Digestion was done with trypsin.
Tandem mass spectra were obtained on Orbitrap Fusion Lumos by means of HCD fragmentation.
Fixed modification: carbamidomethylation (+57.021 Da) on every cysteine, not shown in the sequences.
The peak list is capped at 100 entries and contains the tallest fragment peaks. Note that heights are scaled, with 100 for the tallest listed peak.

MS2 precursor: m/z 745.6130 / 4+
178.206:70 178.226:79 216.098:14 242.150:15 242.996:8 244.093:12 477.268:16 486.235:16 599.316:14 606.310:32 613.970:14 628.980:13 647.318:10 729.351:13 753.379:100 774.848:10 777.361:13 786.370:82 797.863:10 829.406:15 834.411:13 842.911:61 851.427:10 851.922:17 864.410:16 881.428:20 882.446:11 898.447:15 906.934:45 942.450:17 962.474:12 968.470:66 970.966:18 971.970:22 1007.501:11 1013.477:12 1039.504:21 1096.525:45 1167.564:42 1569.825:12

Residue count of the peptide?
Peptide length = 27 residues.

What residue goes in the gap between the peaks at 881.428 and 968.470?
The peaks are 87.042 apart, matching serine (S) with residue mass 87.032.

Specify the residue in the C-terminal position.
Residue: lysine (K).

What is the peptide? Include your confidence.
DQK[GG]LSELDDRADALQAGASQFETSAAK
Confidence: 99%

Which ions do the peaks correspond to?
{"216.098": "a2", "242.150": "internal LQ", "244.093": "b2", "477.268": "y5", "486.235": "b3", "599.316": "b4", "606.310": "y6", "753.379": "y7", "777.361": "b13-H2O++", "786.370": "b13++", "842.911": "b14++", "864.410": "y8-NH3", "881.428": "y8", "906.934": "b15++", "942.450": "b16++", "968.470": "y9", "970.966": "b17++", "1039.504": "y10", "1096.525": "y11", "1167.564": "y12"}

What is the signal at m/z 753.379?
The m/z 753.379 peak is y7, meaning the last 7 residues (FETSAAK), charge 1+.

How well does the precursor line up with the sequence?
The m/z should be 745.6127 in theory, so the error is +0.4 ppm.